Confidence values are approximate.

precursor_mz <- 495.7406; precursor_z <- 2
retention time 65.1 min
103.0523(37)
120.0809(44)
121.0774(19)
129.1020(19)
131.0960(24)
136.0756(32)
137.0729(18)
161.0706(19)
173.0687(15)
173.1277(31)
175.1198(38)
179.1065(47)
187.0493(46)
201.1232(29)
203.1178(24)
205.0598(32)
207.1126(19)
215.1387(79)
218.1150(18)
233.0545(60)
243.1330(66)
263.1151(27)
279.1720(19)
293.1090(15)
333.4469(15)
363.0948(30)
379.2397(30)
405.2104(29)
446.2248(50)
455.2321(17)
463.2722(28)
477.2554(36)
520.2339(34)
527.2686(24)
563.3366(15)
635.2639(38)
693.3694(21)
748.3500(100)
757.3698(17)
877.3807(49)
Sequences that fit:
1. IEIDDTER, 0.99
Modifications: none; Calculated mass: 989.4666 Da; Precursor error: +0.1 ppm; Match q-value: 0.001; Protein: Carbohydrate-binding-like fold protein (LOC112291200, A0A2K1JJD6)
Annotated peaks:
103.0523(37) (?)
120.0809(44) (?)
121.0774(19) (?)
129.1020(19) (?)
131.0960(24) (?)
136.0756(32) (?)
137.0729(18) (?)
161.0706(19) (?)
173.0687(15) (?)
173.1277(31) (?)
175.1198(38) (y1)
179.1065(47) (?)
187.0493(46) (?)
201.1232(29) (?)
203.1178(24) (?)
205.0598(32) (?)
207.1126(19) (?)
215.1387(79) (a2)
218.1150(18) (?)
233.0545(60) (?)
243.1330(66) (b2)
263.1151(27) (?)
279.1720(19) (?)
293.1090(15) (?)
333.4469(15) (?)
363.0948(30) (?)
379.2397(30) (?)
405.2104(29) (y3)
446.2248(50) (?)
455.2321(17) (?)
463.2722(28) (?)
477.2554(36) (?)
520.2339(34) (y4)
527.2686(24) (?)
563.3366(15) (?)
635.2639(38) (y5)
693.3694(21) (?)
748.3500(100) (y6)
757.3698(17) (?)
877.3807(49) (y7)

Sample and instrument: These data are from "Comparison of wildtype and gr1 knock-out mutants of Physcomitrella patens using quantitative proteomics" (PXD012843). Origin (species): Physcomitrium patens. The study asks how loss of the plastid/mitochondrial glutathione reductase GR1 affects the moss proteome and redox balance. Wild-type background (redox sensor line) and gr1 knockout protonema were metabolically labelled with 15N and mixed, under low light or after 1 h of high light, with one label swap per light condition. Conditions of this sample: material: protonema; treatment: low light; mixed genotypes: wild type background (plastid roGFP2 sensor line) and gr1 knockout. The sample was digested using trypsin. The peptide ions were fragmented by HCD; the mass spectrometer was Q Exactive.